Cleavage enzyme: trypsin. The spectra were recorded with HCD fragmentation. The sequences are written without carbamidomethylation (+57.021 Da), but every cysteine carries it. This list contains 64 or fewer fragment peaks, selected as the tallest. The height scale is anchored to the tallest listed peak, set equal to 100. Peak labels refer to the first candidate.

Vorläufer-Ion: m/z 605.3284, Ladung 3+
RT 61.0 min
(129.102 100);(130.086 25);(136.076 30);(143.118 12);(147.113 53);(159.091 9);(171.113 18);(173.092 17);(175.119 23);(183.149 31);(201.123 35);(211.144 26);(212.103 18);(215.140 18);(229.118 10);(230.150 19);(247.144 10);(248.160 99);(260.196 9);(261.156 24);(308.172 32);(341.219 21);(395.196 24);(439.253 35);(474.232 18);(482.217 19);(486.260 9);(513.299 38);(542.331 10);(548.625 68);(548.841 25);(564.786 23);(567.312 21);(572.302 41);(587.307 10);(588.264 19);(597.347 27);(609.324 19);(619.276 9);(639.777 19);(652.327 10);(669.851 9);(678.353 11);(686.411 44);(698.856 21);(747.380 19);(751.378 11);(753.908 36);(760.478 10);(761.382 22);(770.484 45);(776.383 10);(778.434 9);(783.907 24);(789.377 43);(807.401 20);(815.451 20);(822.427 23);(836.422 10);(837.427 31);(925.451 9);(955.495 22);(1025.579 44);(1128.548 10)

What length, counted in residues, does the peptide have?
Length: 16 residues.

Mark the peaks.
y1 = 147.113, y2 = 248.160, y6 = 686.411, y7 = 815.451, y9 = 1025.579, y9^2 = 513.299, y13^2 = 753.908, y14^2 = 822.427, y14^3 = 548.625, y15^3 = 572.302, b2 = 171.113, b3 = 308.172, b6 = 652.327, b7 = 789.377, b7^2 = 395.196, b10 = 1128.548, b10^2 = 564.786, b12^2 = 669.851, b14^2 = 783.907, y1-H2O = 129.102, y1-NH3 = 130.086, y2-H2O = 230.150, y3-H2O^2 = 173.092, a2 = 143.118, internal PLLD = 439.253, internal HACL = 482.217

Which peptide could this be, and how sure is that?
VAHACLHPLEPLLDTK
Est. probability: 99%